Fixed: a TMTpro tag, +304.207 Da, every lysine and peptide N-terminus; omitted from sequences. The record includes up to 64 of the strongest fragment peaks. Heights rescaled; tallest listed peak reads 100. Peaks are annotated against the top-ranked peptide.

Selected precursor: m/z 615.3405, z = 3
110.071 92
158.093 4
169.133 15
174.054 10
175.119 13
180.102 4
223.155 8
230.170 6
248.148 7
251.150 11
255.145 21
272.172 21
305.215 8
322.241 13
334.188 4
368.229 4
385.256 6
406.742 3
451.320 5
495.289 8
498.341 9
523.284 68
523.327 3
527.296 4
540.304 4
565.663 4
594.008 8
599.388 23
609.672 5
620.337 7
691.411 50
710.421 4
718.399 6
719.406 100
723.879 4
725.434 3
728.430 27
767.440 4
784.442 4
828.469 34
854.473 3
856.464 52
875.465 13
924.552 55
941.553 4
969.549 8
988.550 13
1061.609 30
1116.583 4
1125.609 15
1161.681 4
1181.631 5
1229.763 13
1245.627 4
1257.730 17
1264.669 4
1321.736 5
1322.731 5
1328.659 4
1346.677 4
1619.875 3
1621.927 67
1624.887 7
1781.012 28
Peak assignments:
m/z 110.071: Imm-H
m/z 158.093: y1-NH3
m/z 175.119: y1
m/z 223.155: HL-CO internal
m/z 251.150: HL internal
m/z 255.145: y2-NH3
m/z 272.172: y2
m/z 305.215: whole tag
m/z 334.188: PVH internal
m/z 368.229: y3-NH3
m/z 385.256: y3
m/z 495.289: a1
m/z 498.341: y4
m/z 523.284: b1
m/z 594.008: p-CH4SO+++
m/z 599.388: y5
m/z 620.337: b2
m/z 691.411: a3
m/z 710.421: y6-H2O
m/z 719.406: b3
m/z 728.430: y6
m/z 828.469: a4
m/z 856.464: b4
m/z 875.465: y7
m/z 924.552: y8-CH4SO
m/z 941.553: a5
m/z 969.549: b5
m/z 988.550: y8
m/z 1061.609: y9-CH4SO
m/z 1116.583: b6
m/z 1125.609: y9
m/z 1181.631: b7-CH4SO
m/z 1245.627: b7
m/z 1257.730: y11-CH4SO
m/z 1321.736: y11
m/z 1322.731: y11 isotope
m/z 1328.659: b8-H2O
m/z 1346.677: b8
Putative peptide: W[Dioxidation]PVHLM[Oxidation]ETLLPR
Confidence in the match: 90%
Modifications: dioxidation on W1 and oxidation on M6; Chemical formula: C78[13C]7H135N19[15N]2O22S; Precursor mass error: +0.5 ppm; Intensity explained: 77%; Backbone bonds with an ion: 11 of 11; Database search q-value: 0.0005; From protein: Glycogen phosphorylase, muscle form (Pygm, Q9WUB3); Protein positions: 388-399; Species: Mus musculus; Neutral mass: 1843.000 Da; Order taken from the database: none

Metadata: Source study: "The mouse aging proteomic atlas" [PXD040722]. This sample is of Mus musculus origin. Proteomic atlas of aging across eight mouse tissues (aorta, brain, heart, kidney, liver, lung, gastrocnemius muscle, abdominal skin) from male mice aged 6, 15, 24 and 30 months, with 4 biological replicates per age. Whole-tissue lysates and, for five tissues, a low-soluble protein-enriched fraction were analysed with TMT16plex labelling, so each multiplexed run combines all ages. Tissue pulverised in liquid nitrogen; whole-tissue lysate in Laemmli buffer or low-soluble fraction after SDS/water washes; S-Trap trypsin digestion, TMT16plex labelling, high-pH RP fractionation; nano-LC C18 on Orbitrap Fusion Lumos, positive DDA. The sample: strain: C57BL/6J; genotype: wild type; mixed in run: ages 6, 15, 24 and 30 months. Digested with trypsin. Recorded on Orbitrap Fusion Lumos.